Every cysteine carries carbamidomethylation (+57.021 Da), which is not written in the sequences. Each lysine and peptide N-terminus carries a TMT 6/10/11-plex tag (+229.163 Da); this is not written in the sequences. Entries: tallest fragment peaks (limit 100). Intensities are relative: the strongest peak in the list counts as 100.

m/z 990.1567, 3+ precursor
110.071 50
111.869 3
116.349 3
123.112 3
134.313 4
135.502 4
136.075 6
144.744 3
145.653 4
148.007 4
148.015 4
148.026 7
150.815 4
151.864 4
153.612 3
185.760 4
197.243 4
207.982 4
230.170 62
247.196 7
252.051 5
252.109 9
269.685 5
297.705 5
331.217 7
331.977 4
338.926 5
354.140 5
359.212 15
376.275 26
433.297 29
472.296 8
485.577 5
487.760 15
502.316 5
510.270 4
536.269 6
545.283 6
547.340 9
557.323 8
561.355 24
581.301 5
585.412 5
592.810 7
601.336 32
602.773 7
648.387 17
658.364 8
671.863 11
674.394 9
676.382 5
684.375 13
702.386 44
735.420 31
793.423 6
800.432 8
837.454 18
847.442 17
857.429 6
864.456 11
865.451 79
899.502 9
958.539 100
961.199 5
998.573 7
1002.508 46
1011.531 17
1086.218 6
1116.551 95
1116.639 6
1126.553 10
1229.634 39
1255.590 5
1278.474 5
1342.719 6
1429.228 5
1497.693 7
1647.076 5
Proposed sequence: EIETYHNLLEGGQEDFESSGAGK [high, 99%]
Mods: only the fixed ones; Molecular formula: C123[13C]8H200N30[15N]2O46; Calculated mass: 2967.4504 Da; Matched intensity: 68%; From protein: Keratin, type I cytoskeletal 9 (KRT9, P35527); Protein positions: 450-472; Species: Homo sapiens; Precursor neutral mass: 2967.448 Da; Order not fixed by the main ion series: G11-Q13, G20-A21
Ion assignments: 110.071 = imm H; 136.075 = imm Y; 230.170 = tag ion; 252.109 = HN internal; 331.217 = a1; 359.212 = b1; 376.275 = y1; 433.297 = y2; 472.296 = b2; 561.355 = y4; 601.336 = b3; 648.387 = y5; 671.863 = b9^2+; 674.394 = a4; 684.375 = b4-H2O; 702.386 = b4; 735.420 = y6; 837.454 = a5; 847.442 = b5-H2O; 857.429 = b13^2+; 864.456 = y7; 865.451 = b5; 1002.508 = b6; 1011.531 = y8; 1116.551 = b7; 1126.553 = y9; 1229.634 = b8; 1255.590 = y10; 1342.719 = b9; 1497.693 = y13

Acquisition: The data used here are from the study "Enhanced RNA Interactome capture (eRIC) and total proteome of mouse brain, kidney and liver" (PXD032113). The sample is from Mus musculus. Peptides were generated by digestion with trypsin. Acquisition was done on Orbitrap Fusion Lumos.